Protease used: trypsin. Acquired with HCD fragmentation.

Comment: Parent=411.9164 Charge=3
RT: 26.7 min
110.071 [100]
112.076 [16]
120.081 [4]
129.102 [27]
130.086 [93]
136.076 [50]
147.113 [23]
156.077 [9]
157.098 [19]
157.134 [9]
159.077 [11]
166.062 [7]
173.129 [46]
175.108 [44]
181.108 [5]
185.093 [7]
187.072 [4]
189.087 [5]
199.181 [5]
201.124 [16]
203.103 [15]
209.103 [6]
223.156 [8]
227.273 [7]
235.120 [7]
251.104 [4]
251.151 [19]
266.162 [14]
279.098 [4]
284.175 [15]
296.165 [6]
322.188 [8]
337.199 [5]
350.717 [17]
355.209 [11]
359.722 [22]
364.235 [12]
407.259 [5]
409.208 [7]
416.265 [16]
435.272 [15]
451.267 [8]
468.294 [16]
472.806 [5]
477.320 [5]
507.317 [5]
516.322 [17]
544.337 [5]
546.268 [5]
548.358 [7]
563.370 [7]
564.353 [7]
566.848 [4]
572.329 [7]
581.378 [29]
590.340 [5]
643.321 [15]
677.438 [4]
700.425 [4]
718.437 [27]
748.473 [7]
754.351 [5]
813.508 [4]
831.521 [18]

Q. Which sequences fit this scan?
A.
* TTSILHLLAHK | confident

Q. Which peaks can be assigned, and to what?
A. y1 = 147.113, y2 = 284.175, y3 = 355.209, y4 = 468.294, y5 = 581.378, y6 = 718.437, y6++ = 359.722, y7 = 831.521, y7++ = 416.265, y8++ = 472.806, y9++ = 516.322, y10++ = 566.848, b2 = 203.103, y1-H2O = 129.102, y1-NH3 = 130.086, y2-H2O = 266.162, y3-H2O = 337.199, y4-NH3 = 451.267, y5-NH3 = 564.353, y9-H2O++ = 507.317, b2-H2O = 185.093, a2 = 175.108, internal SI-CO = 173.129, internal AH-CO = 181.108, internal TS = 189.087, internal SI = 201.124, internal AH = 209.103, internal LH-CO = 223.156, internal LH = 251.151, internal LAH = 322.188, internal ILH = 364.235, internal HLLA = 435.272, internal ILHL = 477.320, immonium H = 110.071